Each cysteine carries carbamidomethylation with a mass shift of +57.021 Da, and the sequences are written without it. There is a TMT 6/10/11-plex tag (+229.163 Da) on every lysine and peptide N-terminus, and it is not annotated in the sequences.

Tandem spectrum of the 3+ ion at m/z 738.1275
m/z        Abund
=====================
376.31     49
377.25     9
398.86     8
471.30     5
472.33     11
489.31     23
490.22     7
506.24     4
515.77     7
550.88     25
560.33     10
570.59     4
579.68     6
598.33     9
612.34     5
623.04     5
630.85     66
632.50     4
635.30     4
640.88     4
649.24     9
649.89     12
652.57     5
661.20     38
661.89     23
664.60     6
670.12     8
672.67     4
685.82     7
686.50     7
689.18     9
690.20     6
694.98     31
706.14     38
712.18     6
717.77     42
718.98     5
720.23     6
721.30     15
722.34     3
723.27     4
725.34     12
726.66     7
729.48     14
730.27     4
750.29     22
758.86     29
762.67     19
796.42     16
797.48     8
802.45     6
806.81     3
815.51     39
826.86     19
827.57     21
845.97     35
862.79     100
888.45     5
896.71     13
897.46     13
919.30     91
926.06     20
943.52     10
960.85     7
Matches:
* VQALTTNLNLILEALK: strong, 90%
Mods: only the fixed ones
Molecular formula: C95[13C]8H180N22[15N]2O28
Calculated monoisotopic mass: 2211.3608 Da
Bond coverage: 6 of 15
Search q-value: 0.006
Protein match: La ribonucleoprotein 1B (Larp1b, F6U5V1)
Location: 465-480
Taxon: Mus musculus
Measured neutral mass: 2211.361 Da
Matched peaks:
376.31 → y1
377.25 → y1 13C
471.30 → y2-H2O
472.33 → y2-NH3
489.31 → y2
490.22 → y2 13C
560.33 → y3
649.24 → b10^2
706.14 → b11^2
725.34 → b5-NH3
762.67 → b12^2
802.45 → y5
826.86 → b13^2
862.79 → b14^2
919.30 → b15^2

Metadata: The sample was taken from Mus musculus. The protease here was trypsin. Acquired with CID fragmentation. Fragments were measured at unit resolution, so match them within 0.5 m/z.